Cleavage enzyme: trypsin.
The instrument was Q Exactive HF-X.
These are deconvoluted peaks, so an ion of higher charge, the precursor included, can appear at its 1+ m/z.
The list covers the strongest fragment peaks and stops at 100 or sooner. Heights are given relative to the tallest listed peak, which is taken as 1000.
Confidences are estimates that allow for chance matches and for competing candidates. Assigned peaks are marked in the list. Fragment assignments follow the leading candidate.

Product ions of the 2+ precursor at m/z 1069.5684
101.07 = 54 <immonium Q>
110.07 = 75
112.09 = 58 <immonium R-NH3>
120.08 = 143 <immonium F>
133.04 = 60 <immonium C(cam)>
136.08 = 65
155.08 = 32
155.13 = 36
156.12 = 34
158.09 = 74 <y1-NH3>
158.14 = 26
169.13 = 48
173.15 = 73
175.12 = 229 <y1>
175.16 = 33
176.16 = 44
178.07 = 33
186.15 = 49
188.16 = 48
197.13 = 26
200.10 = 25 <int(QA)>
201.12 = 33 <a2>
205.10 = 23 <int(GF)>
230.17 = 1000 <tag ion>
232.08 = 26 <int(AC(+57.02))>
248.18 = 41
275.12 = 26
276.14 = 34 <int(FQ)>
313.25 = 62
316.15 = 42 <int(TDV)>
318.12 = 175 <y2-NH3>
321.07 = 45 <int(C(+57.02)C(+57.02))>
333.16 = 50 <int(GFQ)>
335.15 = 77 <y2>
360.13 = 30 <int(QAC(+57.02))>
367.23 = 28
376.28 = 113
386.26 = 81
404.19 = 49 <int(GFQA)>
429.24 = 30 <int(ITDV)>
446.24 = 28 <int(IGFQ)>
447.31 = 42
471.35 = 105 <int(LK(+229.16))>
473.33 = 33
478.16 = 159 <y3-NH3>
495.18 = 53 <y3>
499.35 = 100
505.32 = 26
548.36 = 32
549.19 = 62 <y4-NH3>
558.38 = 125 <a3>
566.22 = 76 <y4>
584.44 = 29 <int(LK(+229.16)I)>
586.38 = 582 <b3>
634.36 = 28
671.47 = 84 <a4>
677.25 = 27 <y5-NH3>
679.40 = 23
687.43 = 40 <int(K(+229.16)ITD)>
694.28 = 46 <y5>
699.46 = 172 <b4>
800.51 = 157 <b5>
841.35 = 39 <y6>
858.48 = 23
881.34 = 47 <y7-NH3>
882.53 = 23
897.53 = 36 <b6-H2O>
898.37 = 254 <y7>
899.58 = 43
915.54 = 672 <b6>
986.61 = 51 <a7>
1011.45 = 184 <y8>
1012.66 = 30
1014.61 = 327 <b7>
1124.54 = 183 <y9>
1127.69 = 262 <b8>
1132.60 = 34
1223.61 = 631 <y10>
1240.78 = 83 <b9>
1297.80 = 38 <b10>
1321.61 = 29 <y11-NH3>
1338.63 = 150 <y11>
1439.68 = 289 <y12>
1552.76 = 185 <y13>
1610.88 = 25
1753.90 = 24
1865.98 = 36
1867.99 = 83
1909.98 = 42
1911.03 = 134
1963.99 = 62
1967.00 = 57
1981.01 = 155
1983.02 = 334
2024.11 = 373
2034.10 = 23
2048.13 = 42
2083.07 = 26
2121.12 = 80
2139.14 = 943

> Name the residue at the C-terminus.
Arginine (R).

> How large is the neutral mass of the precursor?
From (m/z − 1.00728) × 2 we get 2137.122 Da.

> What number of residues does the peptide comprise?
Length: 16 residues.

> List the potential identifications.
DLK(+229.16)ITDVIIGFQAC(+57.02)C(+57.02)R
How sure: almost certain

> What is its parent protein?
Myosin-9 (MYH9, P35579), residues 776 to 791.

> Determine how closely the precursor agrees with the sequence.
-0.2 ppm, based on a calculated m/z of 1069.5686.

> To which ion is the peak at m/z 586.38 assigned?
m/z 586.38 is labelled b3, which refers to the first 3 residues (DLK), charge 1+.

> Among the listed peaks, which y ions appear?
y1, y2, y3, y4, y5, y6, y7, y8, y9, y10, y11, y12 and y13.